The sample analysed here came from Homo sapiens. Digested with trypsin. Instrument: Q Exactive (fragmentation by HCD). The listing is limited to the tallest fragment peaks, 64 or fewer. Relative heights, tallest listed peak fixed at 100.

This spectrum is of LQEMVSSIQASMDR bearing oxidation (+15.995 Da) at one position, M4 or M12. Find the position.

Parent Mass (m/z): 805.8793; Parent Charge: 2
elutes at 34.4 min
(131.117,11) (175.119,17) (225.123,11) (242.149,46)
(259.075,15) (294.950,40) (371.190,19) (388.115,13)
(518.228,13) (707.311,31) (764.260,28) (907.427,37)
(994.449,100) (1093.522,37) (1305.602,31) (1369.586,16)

The location is M4: LQEM[+15.9949]VSSIQASMDR. y8 at 907.427, y9 at 994.449 and y10 at 1093.522 can be matched with the modification on M4, but not with it on M12.

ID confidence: almost certain, 99%
Explained peaks:
m/z 175.119: y1
m/z 225.123: b2-NH3
m/z 242.149: b2
m/z 371.190: b3
m/z 518.228: b4
m/z 707.311: y6
m/z 907.427: y8
m/z 994.449: y9
m/z 1093.522: y10
m/z 1305.602: y12-CH4SO
m/z 1369.586: y12